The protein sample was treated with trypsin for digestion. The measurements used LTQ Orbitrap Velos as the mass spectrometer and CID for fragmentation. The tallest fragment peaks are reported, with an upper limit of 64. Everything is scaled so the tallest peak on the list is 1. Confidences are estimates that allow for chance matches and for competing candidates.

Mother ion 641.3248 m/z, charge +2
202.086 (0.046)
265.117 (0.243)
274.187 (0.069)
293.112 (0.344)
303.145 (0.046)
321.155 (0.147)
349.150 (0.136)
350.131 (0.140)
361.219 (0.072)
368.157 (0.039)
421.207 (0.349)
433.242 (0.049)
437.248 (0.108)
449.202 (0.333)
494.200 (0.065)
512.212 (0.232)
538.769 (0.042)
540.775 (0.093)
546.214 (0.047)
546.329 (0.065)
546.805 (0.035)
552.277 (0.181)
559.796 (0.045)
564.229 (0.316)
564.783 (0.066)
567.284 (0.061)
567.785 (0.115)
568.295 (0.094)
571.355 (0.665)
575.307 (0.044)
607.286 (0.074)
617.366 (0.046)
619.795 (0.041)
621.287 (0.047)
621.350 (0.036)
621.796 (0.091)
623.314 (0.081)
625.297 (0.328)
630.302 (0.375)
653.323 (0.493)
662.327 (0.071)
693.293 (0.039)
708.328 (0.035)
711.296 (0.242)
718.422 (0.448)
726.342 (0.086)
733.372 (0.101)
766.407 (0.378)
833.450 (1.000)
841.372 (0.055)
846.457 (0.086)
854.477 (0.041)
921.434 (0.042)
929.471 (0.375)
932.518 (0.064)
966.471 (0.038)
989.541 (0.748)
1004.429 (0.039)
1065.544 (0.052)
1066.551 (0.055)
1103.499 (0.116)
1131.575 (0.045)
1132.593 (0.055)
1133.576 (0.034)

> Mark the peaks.
| m/z | ion |
|---|---|
| 274.187 | y2 |
| 361.219 | y3 |
| 571.355 | y5 |
| 718.422 | y6 |
| 833.450 | y7 |
| 932.518 | y8 |
| 989.541 | y9 |
| 559.796 | y10++ |
| 293.112 | b2 |
| 350.131 | b3 |
| 449.202 | b4 |
| 564.229 | b5 |
| 711.296 | b6 |
| 921.434 | b8 |
| 546.214 | b5-H2O |
| 693.293 | b6-H2O |
| 265.117 | a2 |
| 421.207 | a4 |

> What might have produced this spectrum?
YEGVDFPLSVR 99%

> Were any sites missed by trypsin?
No.

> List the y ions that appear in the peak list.
y2, y3, y5, y6, y7, y8, y9 and y10.

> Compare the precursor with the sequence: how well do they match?
From the calculated m/z, 641.3273, an error of -3.9 ppm follows.